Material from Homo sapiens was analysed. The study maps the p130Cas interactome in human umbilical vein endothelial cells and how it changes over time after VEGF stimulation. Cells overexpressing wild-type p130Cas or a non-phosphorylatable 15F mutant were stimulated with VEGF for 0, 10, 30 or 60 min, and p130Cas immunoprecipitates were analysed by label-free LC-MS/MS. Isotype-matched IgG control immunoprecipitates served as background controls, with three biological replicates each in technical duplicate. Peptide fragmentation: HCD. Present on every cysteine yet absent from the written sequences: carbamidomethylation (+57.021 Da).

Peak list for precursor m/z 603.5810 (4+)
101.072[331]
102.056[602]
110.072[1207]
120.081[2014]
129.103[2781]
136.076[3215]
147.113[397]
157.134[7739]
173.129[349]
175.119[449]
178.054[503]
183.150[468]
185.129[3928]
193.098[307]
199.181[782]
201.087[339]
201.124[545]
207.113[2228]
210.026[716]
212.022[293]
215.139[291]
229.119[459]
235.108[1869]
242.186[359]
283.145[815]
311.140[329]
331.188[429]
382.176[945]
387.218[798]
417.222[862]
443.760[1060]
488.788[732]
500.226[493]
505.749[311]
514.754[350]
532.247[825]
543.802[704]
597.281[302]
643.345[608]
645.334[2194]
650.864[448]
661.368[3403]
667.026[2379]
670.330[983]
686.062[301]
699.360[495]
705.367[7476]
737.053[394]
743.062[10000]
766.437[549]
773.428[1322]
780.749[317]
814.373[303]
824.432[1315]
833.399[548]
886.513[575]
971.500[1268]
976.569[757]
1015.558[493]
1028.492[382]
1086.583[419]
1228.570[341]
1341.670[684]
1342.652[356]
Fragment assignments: 101.072 -> Q immonium, 102.056 -> E immonium, 157.134 -> a2+, 175.119 -> y1+, 185.129 -> b2+, 201.087 -> internal AE, 201.124 -> internal ID-CO, 215.139 -> internal TL, 229.119 -> internal ID, 242.186 -> internal LK, 387.218 -> y6++, 417.222 -> y3+, 443.760 -> y7++, 532.247 -> y4+, 543.802 -> y9++, 643.345 -> y16+++, 645.334 -> y5+, 650.864 -> y11++, 667.026 -> y17+++, 705.367 -> y18+++, 743.062 -> y19+++, 773.428 -> y6+, 886.513 -> y7+, 1015.558 -> y8+, 1086.583 -> y9+
Putative IDs:
* ALIDALRDNETLAELKIDNQR (firm)
Molecular formula: C102H175N31O36 | Mass error: +5.5 ppm | Intensity explained: 57% | Protein: Tropomodulin-3 (TMOD3, Q9NYL9) | Position in protein: 274-294 | Protein's organism: Homo sapiens | Stretches of unproven order: A1-L2, L6-E10, T11-L12, N19-Q20